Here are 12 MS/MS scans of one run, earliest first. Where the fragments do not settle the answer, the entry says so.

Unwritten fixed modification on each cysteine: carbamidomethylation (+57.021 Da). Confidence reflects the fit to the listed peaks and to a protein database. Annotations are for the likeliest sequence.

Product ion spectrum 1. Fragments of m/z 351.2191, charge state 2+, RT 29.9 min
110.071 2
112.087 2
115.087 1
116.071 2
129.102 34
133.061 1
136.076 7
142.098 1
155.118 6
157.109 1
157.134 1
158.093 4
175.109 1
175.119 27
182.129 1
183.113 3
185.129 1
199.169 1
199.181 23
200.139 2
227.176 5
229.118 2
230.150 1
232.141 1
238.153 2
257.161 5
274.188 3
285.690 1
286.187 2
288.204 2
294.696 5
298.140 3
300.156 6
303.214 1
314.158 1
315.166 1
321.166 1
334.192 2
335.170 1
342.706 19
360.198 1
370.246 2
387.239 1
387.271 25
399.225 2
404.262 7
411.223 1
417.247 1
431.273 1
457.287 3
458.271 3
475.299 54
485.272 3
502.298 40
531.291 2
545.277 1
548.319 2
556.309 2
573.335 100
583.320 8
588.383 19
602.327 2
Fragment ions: no assignments
Assignment: none found

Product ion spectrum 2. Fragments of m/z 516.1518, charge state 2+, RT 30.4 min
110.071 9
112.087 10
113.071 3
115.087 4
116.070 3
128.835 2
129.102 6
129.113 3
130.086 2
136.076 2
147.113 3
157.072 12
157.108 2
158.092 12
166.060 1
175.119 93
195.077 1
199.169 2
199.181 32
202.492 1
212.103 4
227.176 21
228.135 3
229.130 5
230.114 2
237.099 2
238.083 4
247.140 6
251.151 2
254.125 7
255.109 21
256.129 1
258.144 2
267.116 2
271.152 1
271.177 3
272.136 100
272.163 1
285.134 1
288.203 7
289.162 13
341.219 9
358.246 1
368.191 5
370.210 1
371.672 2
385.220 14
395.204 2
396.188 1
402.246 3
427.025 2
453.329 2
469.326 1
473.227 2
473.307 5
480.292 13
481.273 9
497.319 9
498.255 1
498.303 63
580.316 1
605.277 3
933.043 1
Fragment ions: no assignments
Assignment: no peptide assigned

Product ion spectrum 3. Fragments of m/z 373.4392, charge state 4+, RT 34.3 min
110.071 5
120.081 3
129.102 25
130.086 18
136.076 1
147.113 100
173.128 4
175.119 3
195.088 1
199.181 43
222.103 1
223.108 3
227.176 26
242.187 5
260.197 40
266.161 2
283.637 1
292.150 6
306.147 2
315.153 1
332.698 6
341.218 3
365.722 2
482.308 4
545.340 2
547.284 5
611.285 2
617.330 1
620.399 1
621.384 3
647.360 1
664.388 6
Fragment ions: y1 = 175.119 | y10++ = 611.285 | y10++++ = 306.147 | a3 = 242.187 | immonium H = 110.071
Assignment: IGVSQHEHEEAVR, probability 30% or something else, probability 70%

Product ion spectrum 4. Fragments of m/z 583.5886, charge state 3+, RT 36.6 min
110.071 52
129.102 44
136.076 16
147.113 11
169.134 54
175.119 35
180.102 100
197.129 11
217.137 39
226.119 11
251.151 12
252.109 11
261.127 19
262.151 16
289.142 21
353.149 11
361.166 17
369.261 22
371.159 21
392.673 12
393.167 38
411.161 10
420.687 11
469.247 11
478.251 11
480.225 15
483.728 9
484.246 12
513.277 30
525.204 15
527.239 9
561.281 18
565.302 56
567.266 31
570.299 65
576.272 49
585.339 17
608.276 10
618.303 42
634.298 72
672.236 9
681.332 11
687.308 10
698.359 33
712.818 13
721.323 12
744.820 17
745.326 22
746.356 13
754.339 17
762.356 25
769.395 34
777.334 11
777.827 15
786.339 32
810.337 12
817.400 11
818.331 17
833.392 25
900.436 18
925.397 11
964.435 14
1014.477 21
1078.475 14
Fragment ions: no assignments
Assignment: unidentified
Part of the spectrum fits: IM[+15.9949]NGTHNMAQGPAM[+15.9949]SR/3 at m/z 583.26, with y1 = 175.119 | b2 = 261.127 | y2 = 262.151 | y4 = 480.225 | y6 = 634.298 | y7 = 762.356 | y8 = 833.392 | y9 = 964.435 | y10 = 1078.475

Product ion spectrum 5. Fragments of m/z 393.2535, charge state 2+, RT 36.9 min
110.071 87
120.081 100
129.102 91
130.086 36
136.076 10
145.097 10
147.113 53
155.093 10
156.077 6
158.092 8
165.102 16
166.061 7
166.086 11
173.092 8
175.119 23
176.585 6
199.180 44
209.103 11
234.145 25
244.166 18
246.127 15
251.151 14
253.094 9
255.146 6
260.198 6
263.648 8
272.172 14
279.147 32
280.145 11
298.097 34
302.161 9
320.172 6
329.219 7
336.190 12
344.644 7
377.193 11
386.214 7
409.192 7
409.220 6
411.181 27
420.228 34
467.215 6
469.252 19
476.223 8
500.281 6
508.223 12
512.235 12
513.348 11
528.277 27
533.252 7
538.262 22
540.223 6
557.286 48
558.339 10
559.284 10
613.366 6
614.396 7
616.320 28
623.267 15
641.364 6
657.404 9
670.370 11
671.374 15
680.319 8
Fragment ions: no assignments
Assignment: no peptide assigned

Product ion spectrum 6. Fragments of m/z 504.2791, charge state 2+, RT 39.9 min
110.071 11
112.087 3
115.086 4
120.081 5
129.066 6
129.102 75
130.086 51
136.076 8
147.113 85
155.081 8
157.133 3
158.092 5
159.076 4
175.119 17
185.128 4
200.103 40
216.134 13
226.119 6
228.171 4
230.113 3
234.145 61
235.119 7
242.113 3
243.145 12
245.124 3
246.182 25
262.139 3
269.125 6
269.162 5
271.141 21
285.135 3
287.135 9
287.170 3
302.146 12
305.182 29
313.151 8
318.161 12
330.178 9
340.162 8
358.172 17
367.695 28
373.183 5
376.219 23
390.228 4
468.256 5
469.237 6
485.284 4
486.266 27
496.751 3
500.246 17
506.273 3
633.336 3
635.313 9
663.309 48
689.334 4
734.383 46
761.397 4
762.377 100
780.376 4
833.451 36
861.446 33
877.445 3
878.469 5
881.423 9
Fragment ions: y1 = 147.113 | y2 = 246.182 | y6++ = 390.228 | b4 = 500.246 | b5 = 663.309 | b6 = 762.377 | b7 = 861.446 | y1-H2O = 129.102 | y1-NH3 = 130.086 | y2-H2O = 228.171 | y7-NH3 = 877.445 | b4-NH3++ = 242.113 | b6-NH3++ = 373.183 | a5 = 635.313 | a6 = 734.383 | a7 = 833.451 | immonium R-NH3 = 112.087 | immonium Y = 136.076
Assignment: LDRDYVVK, probability 80% or something else, probability 20%

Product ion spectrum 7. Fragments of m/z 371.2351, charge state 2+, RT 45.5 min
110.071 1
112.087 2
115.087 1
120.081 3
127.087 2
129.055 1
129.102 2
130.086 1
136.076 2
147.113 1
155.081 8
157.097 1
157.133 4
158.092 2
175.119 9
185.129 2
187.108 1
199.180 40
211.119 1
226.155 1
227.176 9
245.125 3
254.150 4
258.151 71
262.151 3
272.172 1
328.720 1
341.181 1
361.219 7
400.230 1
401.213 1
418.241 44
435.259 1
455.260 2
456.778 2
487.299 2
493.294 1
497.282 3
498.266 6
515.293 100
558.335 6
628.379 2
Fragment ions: y1 = 175.119 | y2 = 262.151 | y3 = 361.219 | y4 = 418.241 | y5 = 515.293 | y5++ = 258.151 | y6 = 628.379 | b2 = 227.176 | y1-NH3 = 158.092 | y2-NH3 = 245.125 | y4-H2O = 400.230 | y4-NH3 = 401.213 | y5-H2O = 497.282 | y5-NH3 = 498.266 | a2 = 199.180 | internal PG-CO = 127.087 | internal GV-CO = 129.102 | internal PG = 155.081 | internal GV = 157.097 | internal VS = 187.108 | internal PGV = 254.150 | internal PGVS = 341.181 | immonium R-NH3 = 112.087
Assignment: ILPGVSR, probability 98%
Error: +1.6 ppm
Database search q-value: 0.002

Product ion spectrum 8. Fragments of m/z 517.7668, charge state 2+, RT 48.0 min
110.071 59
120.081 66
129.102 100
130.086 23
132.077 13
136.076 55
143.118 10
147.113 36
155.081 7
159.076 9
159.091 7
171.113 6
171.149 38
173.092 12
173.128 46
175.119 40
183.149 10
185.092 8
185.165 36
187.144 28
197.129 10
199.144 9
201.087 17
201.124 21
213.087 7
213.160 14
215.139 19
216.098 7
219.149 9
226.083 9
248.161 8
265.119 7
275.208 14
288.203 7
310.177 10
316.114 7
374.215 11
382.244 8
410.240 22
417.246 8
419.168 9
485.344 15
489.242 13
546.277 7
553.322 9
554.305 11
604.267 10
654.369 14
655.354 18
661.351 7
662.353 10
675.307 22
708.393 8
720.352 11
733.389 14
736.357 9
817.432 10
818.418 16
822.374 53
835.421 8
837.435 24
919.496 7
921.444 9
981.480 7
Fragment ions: y1 = 175.119 | y3 = 374.215 | y4 = 489.242 | y5 = 604.267 | y6 = 675.307 | y7 = 822.374 | y8 = 921.444 | b2 = 213.160 | a2 = 185.165 | immonium F = 120.081
Assignment: IVFADDQAR, probability 98%
Error: -0.2 ppm
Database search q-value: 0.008

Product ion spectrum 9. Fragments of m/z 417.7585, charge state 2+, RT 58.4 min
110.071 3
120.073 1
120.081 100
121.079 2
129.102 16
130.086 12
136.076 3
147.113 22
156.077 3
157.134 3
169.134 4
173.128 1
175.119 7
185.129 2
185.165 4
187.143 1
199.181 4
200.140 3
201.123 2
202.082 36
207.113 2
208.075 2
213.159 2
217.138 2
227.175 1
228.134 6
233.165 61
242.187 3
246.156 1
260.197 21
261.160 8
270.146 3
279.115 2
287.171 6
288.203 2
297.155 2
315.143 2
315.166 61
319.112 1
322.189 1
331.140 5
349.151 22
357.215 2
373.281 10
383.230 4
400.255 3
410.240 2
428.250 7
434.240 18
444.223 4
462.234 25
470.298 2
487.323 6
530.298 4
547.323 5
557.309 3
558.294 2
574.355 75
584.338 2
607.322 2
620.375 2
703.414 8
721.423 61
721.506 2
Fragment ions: y1 = 147.113 | y2 = 260.197 | y3 = 373.281 | y4 = 487.323 | y5 = 574.355 | y6 = 721.423 | b2 = 261.160 | b4 = 462.234 | y1-H2O = 129.102 | y1-NH3 = 130.086 | y2-H2O = 242.187 | y4-NH3 = 470.298 | y6-H2O = 703.414 | b4-H2O = 444.223 | b5-H2O = 557.309 | b5-NH3 = 558.294 | a2 = 233.165 | a4 = 434.240 | internal LI-CO = 199.181 | internal NL-CO = 200.140 | internal SN = 202.082 | internal LI = 227.175 | internal NL = 228.134 | internal SNL-H2O = 297.155 | internal SNL = 315.166 | internal FSN-H2O = 331.140 | internal FSN = 349.151 | internal SNLI = 428.250 | immonium F = 120.081
Assignment: LFSNLIK, probability 98%
Error: +1.6 ppm
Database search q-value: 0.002

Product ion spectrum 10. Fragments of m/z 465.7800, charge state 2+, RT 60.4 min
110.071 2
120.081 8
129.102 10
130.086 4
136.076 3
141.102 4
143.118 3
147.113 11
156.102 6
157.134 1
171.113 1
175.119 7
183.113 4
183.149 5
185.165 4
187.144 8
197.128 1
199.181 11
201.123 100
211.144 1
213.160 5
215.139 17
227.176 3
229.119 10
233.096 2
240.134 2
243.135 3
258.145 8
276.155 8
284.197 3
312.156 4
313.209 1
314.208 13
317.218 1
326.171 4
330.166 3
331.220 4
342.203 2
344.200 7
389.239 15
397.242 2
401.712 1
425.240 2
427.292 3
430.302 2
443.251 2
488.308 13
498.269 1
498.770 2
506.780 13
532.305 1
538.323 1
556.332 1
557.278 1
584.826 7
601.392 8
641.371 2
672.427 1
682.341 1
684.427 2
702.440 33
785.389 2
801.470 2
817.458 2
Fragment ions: y1 = 147.113 | y2 = 276.155 | y3 = 389.239 | y4 = 488.308 | y5 = 601.392 | b2 = 201.123 | b3 = 330.166 | b4 = 443.251 | y1-H2O = 129.102 | y1-NH3 = 130.086 | y2-H2O = 258.145 | b2-H2O = 183.113 | b3-H2O = 312.156 | b4-H2O = 425.240 | internal IV-CO = 185.165 | internal IV = 213.160 | internal EI-CO = 215.139 | internal EI = 243.135 | internal EIV = 342.203
Assignment: ISEIVIEK, probability 99%
Error: +2.3 ppm
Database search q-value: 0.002

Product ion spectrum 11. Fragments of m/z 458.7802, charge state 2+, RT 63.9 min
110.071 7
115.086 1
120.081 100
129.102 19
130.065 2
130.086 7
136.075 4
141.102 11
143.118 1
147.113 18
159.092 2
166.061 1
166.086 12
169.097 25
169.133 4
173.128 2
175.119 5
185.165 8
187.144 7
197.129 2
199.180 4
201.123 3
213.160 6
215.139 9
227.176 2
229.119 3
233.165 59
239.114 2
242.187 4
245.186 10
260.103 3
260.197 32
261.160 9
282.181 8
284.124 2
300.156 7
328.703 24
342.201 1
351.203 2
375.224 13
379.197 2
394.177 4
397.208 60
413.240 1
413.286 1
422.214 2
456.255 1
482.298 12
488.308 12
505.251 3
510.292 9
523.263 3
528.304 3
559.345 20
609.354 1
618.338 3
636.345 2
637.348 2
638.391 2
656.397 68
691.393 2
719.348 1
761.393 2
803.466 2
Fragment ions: y1 = 147.113 | y2 = 260.197 | y3 = 375.224 | y4 = 488.308 | y5 = 559.345 | y6 = 656.397 | y6++ = 328.703 | y7 = 803.466 | b2 = 261.160 | y1-H2O = 129.102 | y1-NH3 = 130.086 | y2-H2O = 242.187 | y6-H2O = 638.391 | a2 = 233.165 | internal PA-CO = 141.102 | internal PA = 169.097 | internal ID-CO = 201.123 | internal ID = 229.119 | internal PAI = 282.181 | internal AID = 300.156 | internal IDL = 342.201 | internal PAID = 397.208 | internal AIDL = 413.240 | internal PAIDL = 510.292 | immonium F = 120.081
Assignment: LFPAIDLK, probability 99%
Error: +3.2 ppm
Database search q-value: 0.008

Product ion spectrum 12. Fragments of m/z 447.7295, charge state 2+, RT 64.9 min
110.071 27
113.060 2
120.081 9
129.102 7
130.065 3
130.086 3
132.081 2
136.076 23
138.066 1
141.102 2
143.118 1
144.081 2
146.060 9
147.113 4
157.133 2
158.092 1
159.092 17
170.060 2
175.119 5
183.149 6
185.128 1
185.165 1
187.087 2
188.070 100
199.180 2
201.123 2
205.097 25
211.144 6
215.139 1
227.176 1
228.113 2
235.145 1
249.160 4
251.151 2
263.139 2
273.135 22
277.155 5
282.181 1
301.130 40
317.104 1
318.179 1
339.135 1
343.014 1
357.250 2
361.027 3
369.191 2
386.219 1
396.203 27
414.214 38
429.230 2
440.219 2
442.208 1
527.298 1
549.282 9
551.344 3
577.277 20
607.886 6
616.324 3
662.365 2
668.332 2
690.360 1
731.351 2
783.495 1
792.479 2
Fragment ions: no assignments
Assignment: unassigned

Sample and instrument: Proteolysis: trypsin. The measurements used Orbitrap Exploris 480 as the mass spectrometer and HCD for fragmentation.